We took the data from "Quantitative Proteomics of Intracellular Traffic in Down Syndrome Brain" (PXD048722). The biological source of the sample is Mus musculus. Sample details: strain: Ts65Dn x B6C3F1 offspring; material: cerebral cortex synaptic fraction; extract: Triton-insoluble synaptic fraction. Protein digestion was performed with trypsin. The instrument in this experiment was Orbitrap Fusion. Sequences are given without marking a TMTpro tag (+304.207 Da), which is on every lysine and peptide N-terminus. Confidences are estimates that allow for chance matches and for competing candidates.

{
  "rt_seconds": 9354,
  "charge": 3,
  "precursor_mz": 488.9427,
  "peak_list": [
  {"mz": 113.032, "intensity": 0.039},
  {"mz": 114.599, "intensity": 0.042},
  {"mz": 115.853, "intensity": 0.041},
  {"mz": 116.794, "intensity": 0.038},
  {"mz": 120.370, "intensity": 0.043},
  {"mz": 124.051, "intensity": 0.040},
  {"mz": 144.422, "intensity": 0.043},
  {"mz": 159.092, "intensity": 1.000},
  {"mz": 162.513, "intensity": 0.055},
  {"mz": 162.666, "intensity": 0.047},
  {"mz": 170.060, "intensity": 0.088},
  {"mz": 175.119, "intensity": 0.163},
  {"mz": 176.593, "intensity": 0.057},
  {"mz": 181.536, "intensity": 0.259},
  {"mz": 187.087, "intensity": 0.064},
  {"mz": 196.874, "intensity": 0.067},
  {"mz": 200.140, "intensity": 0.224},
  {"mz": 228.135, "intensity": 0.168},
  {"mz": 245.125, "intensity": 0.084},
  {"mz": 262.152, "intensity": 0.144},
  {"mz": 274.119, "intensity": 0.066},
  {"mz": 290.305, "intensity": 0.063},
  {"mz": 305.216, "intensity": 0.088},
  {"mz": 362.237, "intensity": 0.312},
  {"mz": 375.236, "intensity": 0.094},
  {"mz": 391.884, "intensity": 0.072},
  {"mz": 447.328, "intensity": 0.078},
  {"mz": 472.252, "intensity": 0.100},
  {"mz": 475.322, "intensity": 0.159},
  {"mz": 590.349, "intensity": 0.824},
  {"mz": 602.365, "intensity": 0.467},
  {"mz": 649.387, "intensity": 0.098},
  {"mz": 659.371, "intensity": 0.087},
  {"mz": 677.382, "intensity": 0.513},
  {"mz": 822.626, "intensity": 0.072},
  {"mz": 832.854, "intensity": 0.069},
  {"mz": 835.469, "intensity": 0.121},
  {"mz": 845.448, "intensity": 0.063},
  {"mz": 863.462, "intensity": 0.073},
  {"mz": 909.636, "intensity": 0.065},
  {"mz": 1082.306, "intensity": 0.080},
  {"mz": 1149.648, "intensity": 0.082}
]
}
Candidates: {"GIDSWINLSR": "99%"}
Modified residues: only the fixed ones
Formula: C59[13C]7H106N16[15N]2O19
Theoretical neutral mass: 1463.8057 Da
Mass error: +0.4 ppm
Bonds covered: 8 of 9
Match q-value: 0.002
Source protein: RasGAP-activating-like protein 1 (Rasal1, Q9Z268)
Position in protein: 100-109
Organism: Mus musculus
Precursor neutral mass: 1463.806 Da
Residues whose order the peaks leave open: I6-N7
Explained peaks: 159.09: W immonium, 175.12: y1, 200.14: int. IN-CO, 228.14: int. IN, 245.13: y2-NH3, 262.15: y2, 274.12: int. SW, 305.22: cleaved tag, 362.24: b1, 375.24: y3, 447.33: a2, 472.25: y4-NH3, 475.32: b2, 590.35: b3, 602.37: y5, 649.39: a4, 659.37: b4-H2O, 677.38: b4, 835.47: a5, 845.45: b5-H2O, 863.46: b5